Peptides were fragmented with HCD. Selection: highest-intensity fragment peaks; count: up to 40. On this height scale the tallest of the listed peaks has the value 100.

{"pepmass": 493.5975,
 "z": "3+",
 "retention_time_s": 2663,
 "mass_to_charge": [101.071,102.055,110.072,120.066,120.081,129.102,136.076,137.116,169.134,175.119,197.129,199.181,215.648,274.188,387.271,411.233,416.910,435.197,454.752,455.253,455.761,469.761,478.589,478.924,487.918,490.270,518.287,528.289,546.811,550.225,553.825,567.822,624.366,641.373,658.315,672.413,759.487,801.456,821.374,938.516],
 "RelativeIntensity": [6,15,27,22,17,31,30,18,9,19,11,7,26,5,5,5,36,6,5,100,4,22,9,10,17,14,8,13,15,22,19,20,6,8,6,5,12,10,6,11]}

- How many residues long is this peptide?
  12 residues in total.

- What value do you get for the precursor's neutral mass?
  The expression (m/z − 1.00728) × 3 evaluates to 1477.771 Da.

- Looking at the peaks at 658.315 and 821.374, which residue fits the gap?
  Here the gap is 163.059, a match for tyrosine (Y) with its residue mass of 163.063.

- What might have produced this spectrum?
  N[+0.9840]DRLASYLDRVR
Conf.: 0.99

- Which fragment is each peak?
  175.119 [y1] | 274.188 [y2] | 215.648 [y3²⁺] | 411.233 [y6²⁺] | 454.752 [y7²⁺] | 490.270 [y8²⁺] | 546.811 [y9²⁺] | 416.910 [y10³⁺] | 455.253 [y11³⁺] | 658.315 [b6] | 821.374 [b7] | 528.289 [y4-NH3] | 641.373 [y5-NH3] | 487.918 [precursor-NH3³⁺] | 136.076 [Imm-Y]